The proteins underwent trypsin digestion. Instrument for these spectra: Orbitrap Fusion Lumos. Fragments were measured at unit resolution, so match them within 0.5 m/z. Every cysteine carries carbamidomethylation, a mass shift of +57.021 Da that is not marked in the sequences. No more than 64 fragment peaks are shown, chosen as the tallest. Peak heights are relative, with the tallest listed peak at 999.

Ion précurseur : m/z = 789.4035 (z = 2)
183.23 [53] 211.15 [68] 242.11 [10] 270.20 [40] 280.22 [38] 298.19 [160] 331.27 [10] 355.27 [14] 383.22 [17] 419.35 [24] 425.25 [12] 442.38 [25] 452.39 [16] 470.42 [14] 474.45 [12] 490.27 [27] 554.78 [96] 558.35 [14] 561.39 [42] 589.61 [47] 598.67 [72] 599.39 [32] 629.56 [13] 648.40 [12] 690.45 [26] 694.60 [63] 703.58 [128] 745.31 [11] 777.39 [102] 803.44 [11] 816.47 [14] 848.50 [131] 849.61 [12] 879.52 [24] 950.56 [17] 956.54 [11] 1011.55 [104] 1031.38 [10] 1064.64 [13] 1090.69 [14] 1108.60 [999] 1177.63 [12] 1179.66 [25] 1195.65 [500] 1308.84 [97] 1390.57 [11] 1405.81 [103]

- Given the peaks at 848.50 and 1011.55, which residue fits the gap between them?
  The spacing of 163.05 matches tyrosine (Y), whose residue mass is 163.06.

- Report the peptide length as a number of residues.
  15 amino acid residues.

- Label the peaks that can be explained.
  * 270.20 = b3
* 419.35 = y3
* 442.38 = a5
* 490.27 = y4
* 554.78 = y10(2+)
* 561.39 = y5
* 598.67 = y11(2+)
* 690.45 = y6
* 694.60 = y13-H2O(2+)
* 703.58 = y13(2+)
* 777.39 = y7
* 848.50 = y8
* 849.61 = y8+i
* 1011.55 = y9
* 1108.60 = y10
* 1177.63 = y11-H2O
* 1195.65 = y11
* 1308.84 = y12
* 1405.81 = y13

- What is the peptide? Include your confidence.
  TAPLSPYASEAALMR
Estimated confidence: almost certain, 99%

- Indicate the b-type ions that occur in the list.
  b3.

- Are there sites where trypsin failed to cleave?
  Missed sites: 0.

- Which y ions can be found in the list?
  y3, y4, y5, y6, y7, y8, y9, y10, y11, y12 and y13.